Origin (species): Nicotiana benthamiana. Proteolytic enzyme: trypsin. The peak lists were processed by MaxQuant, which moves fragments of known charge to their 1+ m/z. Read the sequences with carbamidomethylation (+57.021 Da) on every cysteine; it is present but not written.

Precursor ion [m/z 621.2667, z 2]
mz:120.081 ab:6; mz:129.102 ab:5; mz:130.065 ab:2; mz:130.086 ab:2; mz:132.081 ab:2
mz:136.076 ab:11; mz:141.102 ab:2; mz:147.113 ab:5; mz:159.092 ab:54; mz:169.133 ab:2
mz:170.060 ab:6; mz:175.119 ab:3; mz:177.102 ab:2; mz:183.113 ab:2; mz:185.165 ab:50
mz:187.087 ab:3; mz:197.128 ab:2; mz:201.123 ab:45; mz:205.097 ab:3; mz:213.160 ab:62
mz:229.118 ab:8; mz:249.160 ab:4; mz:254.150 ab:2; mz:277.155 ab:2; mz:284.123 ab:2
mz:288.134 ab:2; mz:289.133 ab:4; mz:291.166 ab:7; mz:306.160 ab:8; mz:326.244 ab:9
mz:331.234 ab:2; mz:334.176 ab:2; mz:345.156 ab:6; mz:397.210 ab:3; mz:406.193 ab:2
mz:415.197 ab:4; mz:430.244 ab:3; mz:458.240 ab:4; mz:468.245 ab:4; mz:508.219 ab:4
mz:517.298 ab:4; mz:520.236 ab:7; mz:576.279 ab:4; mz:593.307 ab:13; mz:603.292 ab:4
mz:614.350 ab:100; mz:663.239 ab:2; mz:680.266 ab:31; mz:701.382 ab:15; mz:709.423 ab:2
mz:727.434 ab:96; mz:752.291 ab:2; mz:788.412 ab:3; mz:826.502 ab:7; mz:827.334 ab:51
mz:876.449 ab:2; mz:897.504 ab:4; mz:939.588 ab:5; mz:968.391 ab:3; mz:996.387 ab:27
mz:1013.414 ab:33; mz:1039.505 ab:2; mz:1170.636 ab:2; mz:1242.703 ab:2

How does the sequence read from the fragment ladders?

Precursor (2+) at m/z 621.2667: neutral mass 1240.519 Da.

Reading the y ions from the C-terminus, with water plus a proton (19.018) as the start:
y1 147.113: +128.095 = K
y3 291.166: +144.053 = a gap that fits G + S (order open)
y4 406.193: +115.027 = D
y5 520.236: +114.043 = N
y6 680.266: +160.030 = C(+57.02)
y7 827.334: +147.068 = F
y8 1013.414: +186.080 = W
Difference between MH+ and the last y ion: 228.11 = a gap that fits D + L/I, or E + V, or M + P (order open)

Series: b; read from: N-terminus; start: a proton (1.007):
b2 229.118: +228.111 = a gap that fits D + L/I, or E + V, or M + P (order open)
b3 415.197: +186.079 = W

What the steps support is (228.111 Da)WFCND(144.053 Da)K; they leave the rest open.

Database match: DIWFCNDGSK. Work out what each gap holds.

The gap of 228.111 is DI, calculated 228.111.
The gap of 144.053 is GS, calculated 144.053.
Peptide mass: 1240.518 Da (calculated).

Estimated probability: 99%
Matched peaks:
147.113 → y1
291.166 → y3
406.193 → y4
520.236 → y5
680.266 → y6
827.334 → y7
1013.414 → y8
229.118 → b2
415.197 → b3
129.102 → y1-H2O
130.086 → y1-NH3
663.239 → y6-NH3
996.387 → y8-NH3
201.123 → a2
120.081 → F immonium
159.092 → W immonium